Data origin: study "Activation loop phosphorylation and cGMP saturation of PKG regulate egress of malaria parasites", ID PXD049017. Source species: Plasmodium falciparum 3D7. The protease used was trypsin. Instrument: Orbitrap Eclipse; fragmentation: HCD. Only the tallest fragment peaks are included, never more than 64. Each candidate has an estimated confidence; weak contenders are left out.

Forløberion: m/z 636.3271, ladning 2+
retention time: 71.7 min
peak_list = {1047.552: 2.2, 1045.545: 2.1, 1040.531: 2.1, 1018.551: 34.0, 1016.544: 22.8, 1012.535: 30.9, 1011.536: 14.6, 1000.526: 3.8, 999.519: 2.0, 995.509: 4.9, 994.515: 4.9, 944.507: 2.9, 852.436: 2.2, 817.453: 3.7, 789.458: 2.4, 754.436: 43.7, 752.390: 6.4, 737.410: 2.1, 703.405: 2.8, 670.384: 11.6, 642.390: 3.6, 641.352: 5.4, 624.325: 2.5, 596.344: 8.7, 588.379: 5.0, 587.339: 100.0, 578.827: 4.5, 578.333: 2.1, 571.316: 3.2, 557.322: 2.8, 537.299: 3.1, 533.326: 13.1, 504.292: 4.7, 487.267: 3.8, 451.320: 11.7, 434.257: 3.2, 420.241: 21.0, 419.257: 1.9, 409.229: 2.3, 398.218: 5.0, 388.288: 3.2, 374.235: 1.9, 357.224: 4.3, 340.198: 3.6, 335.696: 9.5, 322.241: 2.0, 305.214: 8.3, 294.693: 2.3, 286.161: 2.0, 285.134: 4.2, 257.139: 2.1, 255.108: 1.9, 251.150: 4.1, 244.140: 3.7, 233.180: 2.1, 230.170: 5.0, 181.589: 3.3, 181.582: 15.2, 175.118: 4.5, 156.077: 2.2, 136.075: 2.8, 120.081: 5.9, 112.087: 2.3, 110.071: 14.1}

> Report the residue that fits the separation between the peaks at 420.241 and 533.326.
The gap is 113.085, which matches leucine or isoleucine (L/I), residue mass 113.084.

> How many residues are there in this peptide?
The peptide has 7 residues.

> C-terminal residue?
R, that is, arginine.

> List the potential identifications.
{"[TMTpro]-DIHFLS[Phospho]R": "probable, 90%", "[TMTpro]-DIHFIS[Phospho]R": "unlikely, 5%"}
The sequence fits with Ile and with Leu.

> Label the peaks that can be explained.
precursor-H3PO4^2: 587.339
y6-H3PO4: 754.436
b1: 420.241
imm. H: 110.071
b2: 533.326
b3: 670.384
intact tag: 305.214
imm. F: 120.081
y5-H3PO4: 641.352
int IHF: 398.218
y4-H3PO4: 504.292
y1: 175.118
y3-H3PO4: 357.224
int HF: 285.134
int IH: 251.150
b4: 817.453
y2-H3PO4: 244.140
a3: 642.390
a4: 789.458
b4^2: 409.229
imm. R-NH3: 112.087
int HF-CO: 257.139

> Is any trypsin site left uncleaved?
No missed cleavages.

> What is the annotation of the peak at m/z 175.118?
You are looking at y1 at m/z 175.118, which corresponds to the last residue (R), charge 1+.